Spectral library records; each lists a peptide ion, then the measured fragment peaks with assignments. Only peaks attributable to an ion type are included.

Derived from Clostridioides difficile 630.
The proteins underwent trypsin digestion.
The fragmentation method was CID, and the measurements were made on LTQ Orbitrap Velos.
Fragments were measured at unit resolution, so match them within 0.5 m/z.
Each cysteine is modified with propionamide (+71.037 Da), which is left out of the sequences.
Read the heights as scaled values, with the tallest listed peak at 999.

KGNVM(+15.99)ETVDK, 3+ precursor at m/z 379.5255
(147.06 32) = y1
(262.14 62) = y2
(273.68 544) = b5²⁺
(300.17 63) = b3
(338.26 125) = b6²⁺
(369.87 466) = y6²⁺
(373.55 999) = precursor-H2O³⁺
(399.23 303) = b4
(400.34 35) = b4+i
(462.27 136) = y4
(463.32 33) = y4+i
(486.96 151) = b9-H2O²⁺
(495.60 172) = b9²⁺ or y9-H2O²⁺
(546.33 66) = b5
(573.27 251) = y5-H2O
(574.42 45) = y5-H2O+i
(591.33 326) = y5
(592.40 59) = y5+i
Certainty: 0.99

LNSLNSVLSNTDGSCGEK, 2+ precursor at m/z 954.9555
(507.25 88) = y4
(594.31 93) = y5
(651.26 193) = y6
(710.49 101) = b7-H2O
(711.49 154) = b7-NH3
(728.45 116) = b7
(766.42 90) = y7
(824.46 197) = b8-NH3
(841.48 182) = b8
(867.49 162) = y8
(868.61 46) = y8+i
(910.54 71) = b9-H2O
(911.54 86) = b9-NH3
(928.68 98) = b9
(981.44 319) = y9
(1050.54 117) = y10-H2O
(1068.48 890) = y10
(1069.47 282) = y10+i
(1143.50 51) = b11
(1163.60 108) = y11-H2O
(1181.57 999) = y11
(1182.60 342) = y11+i
(1258.74 102) = b12
(1280.62 210) = y12
(1281.76 60) = y12+i
(1367.66 226) = y13
(1368.73 69) = y13+i
(1481.72 256) = y14
(1482.77 122) = y14+i
(1762.92 49) = b17
Certainty: 0.99

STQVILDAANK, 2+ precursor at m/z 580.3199
(261.12 94) = y2
(299.08 87) = b3-H2O
(317.09 157) = b3
(332.28 66) = y3
(388.23 57) = a4
(398.23 45) = b4-H2O
(403.22 182) = y4
(416.22 416) = b4
(477.43 274) = y9-H2O²⁺
(486.34 434) = y9²⁺
(501.28 104) = y5-NH3 or a5
(511.36 76) = b5-H2O
(518.28 585) = y5
(529.29 575) = b5
(571.29 999) = precursor-H2O²⁺
(624.41 90) = b6-H2O
(631.36 871) = y6
(632.35 54) = y6+i
(642.34 420) = b6
(727.42 36) = y7-NH3
(744.45 937) = y7
(745.45 77) = y7+i
(757.42 292) = b7
(828.46 97) = b8
(843.49 514) = y8
(844.50 54) = y8+i
(899.53 184) = b9
(971.56 159) = y9
(1013.44 70) = b10
Certainty: 0.99

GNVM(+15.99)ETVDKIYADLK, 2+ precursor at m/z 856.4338
(609.40 441) = y5
(721.59 210) = y12²⁺
(722.57 213) = y6
(729.51 171) = b7-H2O
(771.07 480) = y13²⁺
(832.70 188) = y7-H2O
(847.16 843) = precursor-H2O²⁺
(965.69 354) = y8
(1064.77 257) = y9
(1103.47 436) = b10
(1165.80 429) = y10
(1294.84 188) = y11
(1452.76 999) = b13
(1453.82 410) = b13+i
Certainty: 0.99